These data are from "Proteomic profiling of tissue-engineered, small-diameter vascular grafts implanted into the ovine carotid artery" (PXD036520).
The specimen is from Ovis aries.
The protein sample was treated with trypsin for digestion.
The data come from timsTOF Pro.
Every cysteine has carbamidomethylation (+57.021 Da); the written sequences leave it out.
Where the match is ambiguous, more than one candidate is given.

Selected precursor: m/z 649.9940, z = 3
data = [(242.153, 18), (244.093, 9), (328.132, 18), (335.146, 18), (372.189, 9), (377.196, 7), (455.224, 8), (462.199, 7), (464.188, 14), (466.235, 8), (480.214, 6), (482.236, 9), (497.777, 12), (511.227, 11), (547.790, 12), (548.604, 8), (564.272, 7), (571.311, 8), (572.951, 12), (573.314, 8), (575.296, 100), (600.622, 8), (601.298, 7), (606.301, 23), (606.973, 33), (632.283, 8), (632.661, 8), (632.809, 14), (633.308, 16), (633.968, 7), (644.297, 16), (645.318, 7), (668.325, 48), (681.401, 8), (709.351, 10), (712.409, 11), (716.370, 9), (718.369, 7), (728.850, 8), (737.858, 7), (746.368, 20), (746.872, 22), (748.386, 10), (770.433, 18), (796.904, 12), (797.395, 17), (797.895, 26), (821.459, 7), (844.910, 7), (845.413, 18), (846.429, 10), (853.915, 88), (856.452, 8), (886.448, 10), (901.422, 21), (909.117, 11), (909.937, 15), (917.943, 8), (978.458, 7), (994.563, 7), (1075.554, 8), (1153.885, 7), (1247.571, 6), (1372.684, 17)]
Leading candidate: LQNTGVADGYPVRLECR 99%
Molecular formula: C82H134N26O27S; Calculated mass: 1946.9632 Da; Mass error: -1.6 ppm; Order not fixed by the main ion series: G5-V6, G9-L14, C16-R17
Ions assigned: 335.15: y2 | 464.19: y3 | 575.30: y9(2+) | 632.81: y10(2+) | 668.33: y11(2+) | 746.37: y13(2+) | 796.90: y14(2+) | 853.92: y15(2+) | 917.94: y16(2+) | 242.15: b2 | 1075.55: y8-NH3 | 1247.57: y10-NH3 | 709.35: y12-NH3(2+) | 737.86: y13-NH3(2+) | 844.91: y15-H2O(2+) | 845.41: y15-NH3(2+) | 244.09: internal-ADG | 372.19: internal-NTGV | 633.31: y10(2+) M+1 | 746.87: y13(2+) M+1